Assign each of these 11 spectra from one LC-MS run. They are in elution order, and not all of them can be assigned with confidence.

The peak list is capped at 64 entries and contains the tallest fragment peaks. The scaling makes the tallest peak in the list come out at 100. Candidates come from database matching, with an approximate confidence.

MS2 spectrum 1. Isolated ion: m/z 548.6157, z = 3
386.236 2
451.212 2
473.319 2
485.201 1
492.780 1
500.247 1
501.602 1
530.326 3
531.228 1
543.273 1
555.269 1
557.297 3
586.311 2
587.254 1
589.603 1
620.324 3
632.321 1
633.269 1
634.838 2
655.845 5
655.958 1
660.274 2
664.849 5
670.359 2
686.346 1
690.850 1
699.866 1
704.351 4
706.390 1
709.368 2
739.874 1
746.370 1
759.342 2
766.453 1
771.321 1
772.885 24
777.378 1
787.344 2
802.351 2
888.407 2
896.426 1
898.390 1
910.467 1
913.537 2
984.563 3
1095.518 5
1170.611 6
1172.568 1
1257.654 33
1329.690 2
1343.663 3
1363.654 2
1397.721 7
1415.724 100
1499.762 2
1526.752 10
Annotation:
- y5, 530.326
- y7 +HV, 766.453
- y8 +F, 913.537
- y9 +A, 984.563
- y9 2+, 492.780
- y10 2+ +E, 557.297
- y11 +G, 1170.611
- y12 +S, 1257.654
- y13 2+ +A, 664.849
- y14 +S, 1415.724
- y15 2+ +E, 772.885
- b6, 531.228
- b7 +E, 660.274
- y12-H2O 2+, 620.324
- y13-H2O 2+, 655.845
- y14-H2O, 1397.721
- y14-NH3 2+, 699.866
- y15-H2O, 1526.752
- VGKT internal, 386.236
Possible peptides: {"VESASGEAFHVGKTPK": "firm"}
Monoisotopic mass: 1642.8315 Da
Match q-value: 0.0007
Order not shown by the fragments: H10-V11, G12-K16

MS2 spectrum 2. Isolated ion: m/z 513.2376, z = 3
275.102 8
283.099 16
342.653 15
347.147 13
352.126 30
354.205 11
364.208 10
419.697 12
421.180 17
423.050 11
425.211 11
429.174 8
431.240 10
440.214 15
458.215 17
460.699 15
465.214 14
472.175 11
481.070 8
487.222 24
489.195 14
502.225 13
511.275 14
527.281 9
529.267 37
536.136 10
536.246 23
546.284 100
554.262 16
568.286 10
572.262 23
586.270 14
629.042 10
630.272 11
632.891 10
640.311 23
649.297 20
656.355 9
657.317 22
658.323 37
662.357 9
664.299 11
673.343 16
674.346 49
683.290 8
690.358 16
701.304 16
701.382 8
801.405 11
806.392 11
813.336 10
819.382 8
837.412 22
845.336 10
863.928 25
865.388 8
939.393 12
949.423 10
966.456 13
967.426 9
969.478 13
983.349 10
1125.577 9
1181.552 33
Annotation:
- y5, 546.284
- y6 +Q, 674.346
- y7 +Y, 837.412
- y8 +E, 966.456
- b7, 572.262
- b8 +E, 701.304
- y5-NH3, 529.267
- y6-NH3, 657.317
- y8-NH3, 949.423
- b4-H2O, 283.099
- b7-H2O, 554.262
- b8-H2O, 683.290
Possible peptides: {"EGGGSLAEYQAKAQE": "good"}
Monoisotopic mass: 1536.7056 Da
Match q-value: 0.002
Order not shown by the fragments: E1-A7, A11-E15

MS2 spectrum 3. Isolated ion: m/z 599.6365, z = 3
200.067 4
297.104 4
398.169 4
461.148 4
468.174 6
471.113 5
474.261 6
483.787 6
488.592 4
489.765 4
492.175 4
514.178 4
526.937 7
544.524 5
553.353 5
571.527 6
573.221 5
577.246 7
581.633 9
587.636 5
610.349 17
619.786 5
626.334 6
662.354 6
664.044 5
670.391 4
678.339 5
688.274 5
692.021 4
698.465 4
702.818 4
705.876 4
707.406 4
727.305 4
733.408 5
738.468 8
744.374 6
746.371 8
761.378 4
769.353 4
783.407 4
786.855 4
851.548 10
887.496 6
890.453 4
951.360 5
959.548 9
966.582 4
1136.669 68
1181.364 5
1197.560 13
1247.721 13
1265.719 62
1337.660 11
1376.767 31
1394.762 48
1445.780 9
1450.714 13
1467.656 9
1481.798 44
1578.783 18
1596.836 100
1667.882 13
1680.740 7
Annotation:
- y5, 553.353
- y7 +KG, 738.468
- y8 +L, 851.548
- y9 +D, 966.582
- y9 2+, 483.787
- y11 +GL, 1136.669
- y12 +E, 1265.719
- y13 +E, 1394.762
- y14 +S, 1481.798
- y15 +D, 1596.836
- y16 +A, 1667.882
- b15 2+, 769.353
- y12-H2O, 1247.721
- y13-H2O, 1376.767
- y15-H2O, 1578.783
- b5-H2O, 514.178
Possible peptides: {"EADSEEGLDLKGGHVIK": "firm"}
Monoisotopic mass: 1795.8952 Da
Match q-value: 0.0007
Order not shown by the fragments: G7-L8, K11-G12, G13-V15, I16-K17

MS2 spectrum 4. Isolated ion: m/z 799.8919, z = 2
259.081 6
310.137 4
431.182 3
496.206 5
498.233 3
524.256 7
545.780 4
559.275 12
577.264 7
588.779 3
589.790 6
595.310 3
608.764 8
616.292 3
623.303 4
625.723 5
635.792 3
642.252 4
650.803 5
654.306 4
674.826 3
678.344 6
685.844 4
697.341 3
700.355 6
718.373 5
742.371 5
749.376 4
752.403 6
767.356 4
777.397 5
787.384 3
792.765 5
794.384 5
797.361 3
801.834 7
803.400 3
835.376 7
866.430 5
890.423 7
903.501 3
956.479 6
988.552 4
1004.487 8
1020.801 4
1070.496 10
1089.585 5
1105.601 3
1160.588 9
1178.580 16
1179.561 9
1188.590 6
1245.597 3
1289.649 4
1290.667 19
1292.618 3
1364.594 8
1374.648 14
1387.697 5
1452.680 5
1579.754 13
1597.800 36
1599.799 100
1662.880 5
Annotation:
- y2 +YQ, 310.137
- y5 +LAE, 623.303
- y7 +GS, 767.356
- b6, 718.373
- b12, 1160.588
- b13 +E, 1289.649
- b14 +Y, 1452.680
- b6-H2O, 700.355
Possible peptides: {"FEALKEGGGSLAEYQ": "fair"}

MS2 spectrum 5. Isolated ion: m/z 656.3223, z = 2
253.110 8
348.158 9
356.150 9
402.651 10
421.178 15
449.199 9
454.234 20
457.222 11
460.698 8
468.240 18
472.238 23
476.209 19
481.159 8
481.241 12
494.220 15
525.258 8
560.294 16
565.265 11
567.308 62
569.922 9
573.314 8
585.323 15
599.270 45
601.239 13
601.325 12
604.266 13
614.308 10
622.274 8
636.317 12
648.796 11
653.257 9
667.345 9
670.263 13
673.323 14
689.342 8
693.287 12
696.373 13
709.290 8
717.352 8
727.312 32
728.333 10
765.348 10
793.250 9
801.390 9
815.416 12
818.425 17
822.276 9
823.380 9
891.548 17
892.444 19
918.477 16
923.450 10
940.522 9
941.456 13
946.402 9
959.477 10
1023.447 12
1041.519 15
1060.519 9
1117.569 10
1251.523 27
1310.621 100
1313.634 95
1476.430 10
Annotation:
- y6, 599.270
- y7 +Q, 727.312
- y9 +TI, 941.456
- b5, 472.238
- b6 +I, 585.323
- y5-H2O, 494.220
- y8-NH3, 823.380
- y9-H2O, 923.450
- b5-H2O, 454.234
- b6-H2O, 567.308
- b11-H2O, 1041.519
Possible peptides: {"AAEVTIQSTGTFS": "good"}
Monoisotopic mass: 1310.6354 Da
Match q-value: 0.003
Order not shown by the fragments: A1-V4, S8-S13

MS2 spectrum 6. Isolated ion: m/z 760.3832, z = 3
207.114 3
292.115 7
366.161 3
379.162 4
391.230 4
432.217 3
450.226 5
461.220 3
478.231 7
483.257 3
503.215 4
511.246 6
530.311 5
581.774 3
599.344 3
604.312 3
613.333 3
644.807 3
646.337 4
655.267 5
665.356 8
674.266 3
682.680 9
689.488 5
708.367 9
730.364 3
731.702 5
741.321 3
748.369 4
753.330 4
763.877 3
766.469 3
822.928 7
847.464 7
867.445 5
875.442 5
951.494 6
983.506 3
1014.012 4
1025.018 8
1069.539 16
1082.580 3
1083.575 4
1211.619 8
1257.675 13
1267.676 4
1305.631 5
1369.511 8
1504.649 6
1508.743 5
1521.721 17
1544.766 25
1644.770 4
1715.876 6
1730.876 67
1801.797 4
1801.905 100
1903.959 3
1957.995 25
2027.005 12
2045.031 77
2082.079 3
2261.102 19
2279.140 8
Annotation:
- y7, 766.469
- y12, 1257.675
- y14 2+ +SA, 708.367
- y15 +E, 1544.766
- y17 +SV, 1730.876
- y18 +A, 1801.905
- y20 +GV, 1957.995
- y21 +S, 2045.031
- b4, 379.162
- b5 +V, 478.231
- y15-H2O 2+, 763.877
- y21-H2O, 2027.005
- y21-H2O 2+, 1014.012
- a2, 207.114
- parent, 2279.140
Possible peptides: {"SFSGVASVESASGEAFHVGKTPK": "tentative"}

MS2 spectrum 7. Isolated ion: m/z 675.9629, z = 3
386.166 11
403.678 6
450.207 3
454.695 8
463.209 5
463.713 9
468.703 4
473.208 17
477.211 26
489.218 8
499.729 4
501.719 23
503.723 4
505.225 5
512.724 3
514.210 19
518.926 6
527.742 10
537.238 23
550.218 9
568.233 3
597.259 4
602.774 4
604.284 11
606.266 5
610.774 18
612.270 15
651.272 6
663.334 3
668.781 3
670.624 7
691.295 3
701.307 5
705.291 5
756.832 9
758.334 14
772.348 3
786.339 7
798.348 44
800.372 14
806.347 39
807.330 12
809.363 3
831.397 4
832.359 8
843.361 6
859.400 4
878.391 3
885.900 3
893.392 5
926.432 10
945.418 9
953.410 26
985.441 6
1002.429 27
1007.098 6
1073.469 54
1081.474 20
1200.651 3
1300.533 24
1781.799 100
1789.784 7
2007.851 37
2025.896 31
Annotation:
- y5, 514.210
- y6 +H, 651.272
- y7 +F, 798.348
- y8 +F, 945.418
- y8 2+, 473.208
- y9 +G, 1002.429
- y9 2+, 501.719
- y10 +A, 1073.469
- y10 2+, 537.238
- y11 2+ +F, 610.774
- b5, 450.207
- b7 +PG, 604.284
- b9 +SD, 806.347
- b9 2+, 403.678
- b10 +F, 953.410
- b10 2+, 477.211
- b11 2+ +A, 512.724
- b12 +G, 1081.474
- b15 2+ +FFH, 756.832
- b18 +PDG, 1781.799
- b11-H2O 2+, 503.723
Possible peptides: {"THPGGPGSDFAGFFHPDGPE": "firm"}
Monoisotopic mass: 2024.8653 Da
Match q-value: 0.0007
Order not shown by the fragments: T1-G5, P6-G7, S8-D9, P16-G18, P19-E20

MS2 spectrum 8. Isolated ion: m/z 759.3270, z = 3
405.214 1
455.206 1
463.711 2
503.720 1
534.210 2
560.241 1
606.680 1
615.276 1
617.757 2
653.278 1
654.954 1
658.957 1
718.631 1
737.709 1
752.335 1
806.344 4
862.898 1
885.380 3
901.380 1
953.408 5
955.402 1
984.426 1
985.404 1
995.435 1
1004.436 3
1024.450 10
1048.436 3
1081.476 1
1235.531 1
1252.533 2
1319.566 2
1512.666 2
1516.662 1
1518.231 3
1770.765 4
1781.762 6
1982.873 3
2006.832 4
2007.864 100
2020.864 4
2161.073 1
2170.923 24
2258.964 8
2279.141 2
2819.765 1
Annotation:
- y8, 901.380
- y9 +F, 1048.436
- y11 +GF, 1252.533
- b9, 806.344
- b10 +F, 953.408
- b11 +A, 1024.450
- b12 +G, 1081.476
- b15 +FFH, 1512.666
- b18 +PDG, 1781.762
- b20 +PE, 2007.864
- b20 2+, 1004.436
- b21 +Y, 2170.923
- y11-H2O 2+, 617.757
- y12-H2O 2+, 653.278
- b11-H2O 2+, 503.720
- b20-H2O 2+, 995.435
Possible peptides: {"THPGGPGSDFAGFFHPDGPEYS": "good"}
Monoisotopic mass: 2274.9607 Da
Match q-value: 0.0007
Order not shown by the fragments: T1-D9, P16-G18, P19-E20

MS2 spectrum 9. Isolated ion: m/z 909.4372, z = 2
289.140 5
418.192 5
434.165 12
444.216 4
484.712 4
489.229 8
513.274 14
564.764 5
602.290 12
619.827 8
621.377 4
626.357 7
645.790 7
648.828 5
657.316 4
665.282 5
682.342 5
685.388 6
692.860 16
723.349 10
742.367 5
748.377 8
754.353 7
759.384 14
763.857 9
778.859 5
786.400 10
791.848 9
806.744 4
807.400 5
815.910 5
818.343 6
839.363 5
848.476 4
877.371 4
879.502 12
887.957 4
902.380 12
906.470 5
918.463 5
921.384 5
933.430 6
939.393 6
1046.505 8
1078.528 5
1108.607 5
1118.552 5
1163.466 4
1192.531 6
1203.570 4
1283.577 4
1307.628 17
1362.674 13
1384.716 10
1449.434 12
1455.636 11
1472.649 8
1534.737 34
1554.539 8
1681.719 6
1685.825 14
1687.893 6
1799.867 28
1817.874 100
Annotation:
- y3 +WDN, 434.165
- y7, 939.393
- y10 +GPV, 1192.531
- b4, 513.274
- b5 +L, 626.357
- b8 +GPV, 879.502
- b10 +TQ, 1108.607
- b12 +EF, 1384.716
- b12 2+, 692.860
- b14 +WD, 1685.825
- y7-H2O, 921.384
- parent, 1817.874
Possible peptides: {"VREQLGPVTQEFWDN": "fair"}

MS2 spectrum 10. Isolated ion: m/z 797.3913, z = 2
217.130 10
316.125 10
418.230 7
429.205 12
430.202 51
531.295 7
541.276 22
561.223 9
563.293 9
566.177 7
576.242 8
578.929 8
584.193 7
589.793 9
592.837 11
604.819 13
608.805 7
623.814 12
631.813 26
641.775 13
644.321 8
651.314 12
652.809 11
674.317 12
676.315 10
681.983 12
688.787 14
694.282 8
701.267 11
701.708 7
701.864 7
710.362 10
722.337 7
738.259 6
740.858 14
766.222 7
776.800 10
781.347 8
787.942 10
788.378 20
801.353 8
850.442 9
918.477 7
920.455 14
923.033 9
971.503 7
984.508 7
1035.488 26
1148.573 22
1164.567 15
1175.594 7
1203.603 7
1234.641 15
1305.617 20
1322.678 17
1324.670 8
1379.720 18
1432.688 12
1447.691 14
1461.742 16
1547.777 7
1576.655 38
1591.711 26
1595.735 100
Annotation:
- y3 +PWQ, 430.202
- y8, 920.455
- y9 +D, 1035.488
- y10 +L, 1148.573
- y14 2+, 740.858
- b7, 674.317
- b12, 1164.567
- b14 +PW, 1447.691
- y2-NH3, 316.125
- b6-H2O, 541.276
- parent-H2O 2+, 788.378
Possible peptides: {"IMGGSLDAKGSFPWQ": "good"}
Monoisotopic mass: 1592.7657 Da
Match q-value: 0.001
Order not shown by the fragments: M2-S5, A8-F12, P13-W14

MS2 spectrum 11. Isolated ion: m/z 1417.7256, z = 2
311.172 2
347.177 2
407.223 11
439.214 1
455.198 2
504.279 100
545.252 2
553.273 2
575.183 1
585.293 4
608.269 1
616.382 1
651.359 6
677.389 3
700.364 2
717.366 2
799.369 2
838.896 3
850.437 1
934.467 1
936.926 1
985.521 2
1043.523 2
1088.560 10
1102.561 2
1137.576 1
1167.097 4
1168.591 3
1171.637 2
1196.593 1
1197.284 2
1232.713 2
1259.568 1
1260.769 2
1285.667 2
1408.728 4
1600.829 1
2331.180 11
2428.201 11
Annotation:
- y4, 407.223
- y5 +P, 504.279
- y6 +F, 651.359
- y8 +PW, 934.467
- y10 +PG, 1088.560
- b5, 553.273
- b21, 2331.180
- b22 +P, 2428.201
- parent-H2O 2+, 1408.728
Possible peptides: {"FPPPNFPGPPFPPPIFPGPWFPPPPP": "tentative"}

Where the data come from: The sample under study is from Sus scrofa domesticus. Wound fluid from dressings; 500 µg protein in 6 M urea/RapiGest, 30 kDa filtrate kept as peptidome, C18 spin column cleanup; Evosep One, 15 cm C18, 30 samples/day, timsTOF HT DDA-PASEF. Sample details: material: wound fluid from dressing; time: 24 hours post infection (day 1); extract: endogenous peptides (30 kDa filtrate). Peptides were produced with trypsin as the protease. These spectra were measured on timsTOF HT.